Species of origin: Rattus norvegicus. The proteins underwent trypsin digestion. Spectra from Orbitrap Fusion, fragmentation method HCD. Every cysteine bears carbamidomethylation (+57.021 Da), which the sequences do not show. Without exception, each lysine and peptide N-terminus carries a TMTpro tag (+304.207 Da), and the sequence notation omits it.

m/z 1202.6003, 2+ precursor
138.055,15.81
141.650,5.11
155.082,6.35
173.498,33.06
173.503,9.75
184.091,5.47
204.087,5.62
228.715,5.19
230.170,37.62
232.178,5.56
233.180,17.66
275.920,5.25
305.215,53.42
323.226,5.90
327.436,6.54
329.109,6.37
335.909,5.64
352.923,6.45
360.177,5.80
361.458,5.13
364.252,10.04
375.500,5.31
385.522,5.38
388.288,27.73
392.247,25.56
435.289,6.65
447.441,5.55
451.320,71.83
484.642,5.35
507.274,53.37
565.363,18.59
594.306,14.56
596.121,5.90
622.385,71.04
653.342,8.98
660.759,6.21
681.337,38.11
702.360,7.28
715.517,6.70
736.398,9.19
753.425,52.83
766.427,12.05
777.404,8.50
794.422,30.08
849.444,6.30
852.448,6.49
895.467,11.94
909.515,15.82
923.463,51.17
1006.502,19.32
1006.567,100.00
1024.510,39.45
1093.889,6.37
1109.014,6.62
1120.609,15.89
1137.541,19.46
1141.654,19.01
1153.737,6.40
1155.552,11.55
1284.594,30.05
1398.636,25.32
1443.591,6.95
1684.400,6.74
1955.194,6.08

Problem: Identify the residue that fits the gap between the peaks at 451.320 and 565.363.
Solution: The gap amounts to 114.043; the matching residue is asparagine (N) at residue mass 114.043.

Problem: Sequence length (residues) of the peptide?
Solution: The peptide is 17 residues long.

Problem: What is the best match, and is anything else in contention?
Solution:
* SDSSLETMENPGVMGNK, 99%

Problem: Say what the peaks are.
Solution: int. PG at 155.08; tag ion at 305.22; a1 at 364.25; b1 at 392.25; y1 at 451.32; b2 at 507.27; y2 at 565.36; b3 at 594.31; y3 at 622.39; a4 at 653.34; b4 at 681.34; y4-NH3 at 736.40; y4 at 753.43; a5 at 766.43; b5 at 794.42; a6 at 895.47; y6 at 909.52; b6 at 923.46; b7-H2O at 1006.50; y7 at 1006.57; b7 at 1024.51; y8 at 1120.61; b8-H2O at 1137.54; b8 at 1155.55; b9 at 1284.59; b10 at 1398.64

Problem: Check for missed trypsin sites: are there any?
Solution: None were missed.